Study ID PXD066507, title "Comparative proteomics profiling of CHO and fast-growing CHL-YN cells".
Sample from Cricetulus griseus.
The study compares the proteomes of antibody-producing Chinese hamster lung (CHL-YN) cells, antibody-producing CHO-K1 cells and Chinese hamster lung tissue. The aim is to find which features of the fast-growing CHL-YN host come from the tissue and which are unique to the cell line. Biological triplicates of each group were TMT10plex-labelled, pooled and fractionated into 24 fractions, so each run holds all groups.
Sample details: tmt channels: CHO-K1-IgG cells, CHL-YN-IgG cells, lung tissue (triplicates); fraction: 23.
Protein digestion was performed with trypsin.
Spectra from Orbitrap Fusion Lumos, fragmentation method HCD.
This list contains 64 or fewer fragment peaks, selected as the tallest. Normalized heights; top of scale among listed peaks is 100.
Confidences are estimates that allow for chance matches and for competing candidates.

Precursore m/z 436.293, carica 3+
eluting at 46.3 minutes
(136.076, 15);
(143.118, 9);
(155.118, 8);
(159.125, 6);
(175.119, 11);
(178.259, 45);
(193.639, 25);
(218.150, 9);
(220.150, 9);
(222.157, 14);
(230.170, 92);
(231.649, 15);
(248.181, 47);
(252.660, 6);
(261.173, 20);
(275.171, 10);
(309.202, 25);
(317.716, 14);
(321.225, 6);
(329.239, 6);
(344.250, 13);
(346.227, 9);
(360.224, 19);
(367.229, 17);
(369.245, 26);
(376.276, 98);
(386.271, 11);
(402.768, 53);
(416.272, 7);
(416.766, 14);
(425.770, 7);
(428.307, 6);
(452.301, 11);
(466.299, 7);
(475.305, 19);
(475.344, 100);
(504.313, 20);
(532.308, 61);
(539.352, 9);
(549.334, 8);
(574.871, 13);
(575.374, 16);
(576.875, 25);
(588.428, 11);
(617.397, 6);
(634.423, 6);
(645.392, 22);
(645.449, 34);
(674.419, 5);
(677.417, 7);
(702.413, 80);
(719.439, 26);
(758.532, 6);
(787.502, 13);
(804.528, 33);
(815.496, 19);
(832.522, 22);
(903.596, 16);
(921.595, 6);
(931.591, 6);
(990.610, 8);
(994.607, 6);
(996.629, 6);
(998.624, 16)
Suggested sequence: (+229.16)-RYIGIVK(+229.16) - secure, 99%
Calculated mass: 1305.8538 Da; Bonds covered: 6 of 6; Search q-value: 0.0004; Order not fixed by the main ion series: none
Annotated peaks:
(136.076, 15) "Imm-Y";
(143.118, 9) "?";
(155.118, 8) "?";
(159.125, 6) "?";
(175.119, 11) "?";
(178.259, 45) "?";
(193.639, 25) "b1++";
(218.150, 9) "?";
(220.150, 9) "?";
(222.157, 14) "?";
(230.170, 92) "whole tag";
(231.649, 15) "?";
(248.181, 47) "?";
(252.660, 6) "?";
(261.173, 20) "?";
(275.171, 10) "b2++";
(309.202, 25) "?";
(317.716, 14) "?";
(321.225, 6) "?";
(329.239, 6) "?";
(344.250, 13) "?";
(346.227, 9) "?";
(360.224, 19) "b4++";
(367.229, 17) "?";
(369.245, 26) "?";
(376.276, 98) "y1";
(386.271, 11) "b1";
(402.768, 53) "?";
(416.272, 7) "?";
(416.766, 14) "b5++";
(425.770, 7) "?";
(428.307, 6) "?";
(452.301, 11) "?";
(466.299, 7) "b6++";
(475.305, 19) "?";
(475.344, 100) "y2";
(504.313, 20) "?";
(532.308, 61) "b2-NH3";
(539.352, 9) "?";
(549.334, 8) "b2";
(574.871, 13) "?";
(575.374, 16) "?";
(576.875, 25) "?";
(588.428, 11) "y3";
(617.397, 6) "?";
(634.423, 6) "a3";
(645.392, 22) "b3-NH3";
(645.449, 34) "y4";
(674.419, 5) "?";
(677.417, 7) "?";
(702.413, 80) "b4-NH3";
(719.439, 26) "b4";
(758.532, 6) "y5";
(787.502, 13) "?";
(804.528, 33) "a5";
(815.496, 19) "b5-NH3";
(832.522, 22) "b5";
(903.596, 16) "a6";
(921.595, 6) "y6";
(931.591, 6) "b6";
(990.610, 8) "?";
(994.607, 6) "?";
(996.629, 6) "?";
(998.624, 16) "?"